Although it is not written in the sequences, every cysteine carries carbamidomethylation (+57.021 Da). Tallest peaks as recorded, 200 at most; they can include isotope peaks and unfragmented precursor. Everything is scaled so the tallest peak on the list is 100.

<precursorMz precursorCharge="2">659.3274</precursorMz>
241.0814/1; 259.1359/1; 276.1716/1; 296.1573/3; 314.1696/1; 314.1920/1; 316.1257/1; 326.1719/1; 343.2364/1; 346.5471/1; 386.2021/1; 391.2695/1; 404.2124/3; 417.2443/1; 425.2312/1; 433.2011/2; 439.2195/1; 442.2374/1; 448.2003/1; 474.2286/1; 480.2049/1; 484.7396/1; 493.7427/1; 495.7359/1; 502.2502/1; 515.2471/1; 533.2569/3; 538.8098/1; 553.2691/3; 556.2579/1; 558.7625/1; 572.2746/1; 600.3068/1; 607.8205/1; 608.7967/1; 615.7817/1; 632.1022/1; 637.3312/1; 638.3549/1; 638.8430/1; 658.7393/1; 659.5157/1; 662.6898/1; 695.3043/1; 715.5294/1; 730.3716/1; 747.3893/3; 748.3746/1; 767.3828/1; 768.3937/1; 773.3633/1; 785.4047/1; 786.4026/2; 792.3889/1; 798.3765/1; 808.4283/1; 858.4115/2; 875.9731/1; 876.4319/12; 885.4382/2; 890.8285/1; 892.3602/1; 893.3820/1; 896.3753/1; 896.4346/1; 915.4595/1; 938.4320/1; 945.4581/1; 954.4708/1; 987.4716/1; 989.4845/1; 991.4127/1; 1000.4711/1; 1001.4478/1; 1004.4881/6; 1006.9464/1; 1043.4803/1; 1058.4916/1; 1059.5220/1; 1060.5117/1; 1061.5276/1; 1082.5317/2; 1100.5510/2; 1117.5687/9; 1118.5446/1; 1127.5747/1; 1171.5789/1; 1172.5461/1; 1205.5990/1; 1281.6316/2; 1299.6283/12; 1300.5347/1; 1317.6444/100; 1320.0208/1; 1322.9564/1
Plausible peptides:
#1 EALQEK[+86.0368]EEQK: 90%
Calculated mass: 1316.6460 Da; Precursor mass error: -4.3 ppm; Intensity explained: 71%; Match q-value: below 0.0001; Protein: Splicing factor 3B subunit 2 (Sf3b2, Q3UJB0); Protein's organism: Mus musculus; Measured neutral mass: 1316.640 Da; Residues the ladder does not order: E1-A2, Q9-K10
Fragment ions:
296.16,b3-H2O
314.17,b3
386.20,y3-H2O
404.21,y3
493.74,y7-H2O 2+
515.25,y4-H2O
533.26,y4
747.39,y5
785.40,b6
858.41,y6-H2O
876.43,y6
896.43,b7-H2O
987.47,y7-NH3
1004.49,y7
1043.48,b8
1100.55,y8-NH3
1117.57,y8
1171.58,y9-NH3
1317.64,parent

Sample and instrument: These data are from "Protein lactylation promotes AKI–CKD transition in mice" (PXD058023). Species: Mus musculus. Protein digestion was performed with trypsin. Instrument = timsTOF Pro. Where isotope peaks gave a fragment's charge, it was converted to its singly charged m/z.